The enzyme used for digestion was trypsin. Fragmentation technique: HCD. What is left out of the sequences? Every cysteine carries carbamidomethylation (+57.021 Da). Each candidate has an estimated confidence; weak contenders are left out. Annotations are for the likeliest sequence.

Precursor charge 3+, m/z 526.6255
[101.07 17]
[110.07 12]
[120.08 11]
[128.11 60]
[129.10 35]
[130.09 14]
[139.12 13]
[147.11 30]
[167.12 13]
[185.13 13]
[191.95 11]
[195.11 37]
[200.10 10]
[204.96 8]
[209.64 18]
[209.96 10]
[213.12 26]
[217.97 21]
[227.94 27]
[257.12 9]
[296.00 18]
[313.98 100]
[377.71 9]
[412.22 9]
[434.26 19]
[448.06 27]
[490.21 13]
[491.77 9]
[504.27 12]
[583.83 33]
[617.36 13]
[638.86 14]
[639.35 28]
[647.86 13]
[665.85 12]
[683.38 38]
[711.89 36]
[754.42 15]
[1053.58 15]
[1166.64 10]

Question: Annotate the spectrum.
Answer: 101.07 imm. Q | 110.07 imm. H | 128.11 a1 | 129.10 y1-H2O | 130.09 y1-NH3 | 147.11 y1 | 185.13 a2 | 195.11 b2-H2O | 200.10 int AQ | 213.12 b2 | 257.12 int GAQ | 377.71 y6++ | 412.22 b4 | 434.26 y7++ | 491.77 y8++ | 504.27 y4 | 583.83 y10++ | 617.36 y5 | 638.86 y11-H2O++ | 639.35 y11-NH3++ | 647.86 y11++ | 683.38 y12++ | 711.89 y13++ | 754.42 y6 | 1053.58 y9 | 1166.64 y10

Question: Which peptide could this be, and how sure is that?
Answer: [+42.0106]-LGAQLADLHLDNKK (prob. 99%)

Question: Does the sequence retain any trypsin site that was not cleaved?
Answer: Yes, 1; the enzyme did not cut after K13.

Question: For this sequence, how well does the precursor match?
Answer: The computed m/z is 526.6264; the error is therefore -1.7 ppm.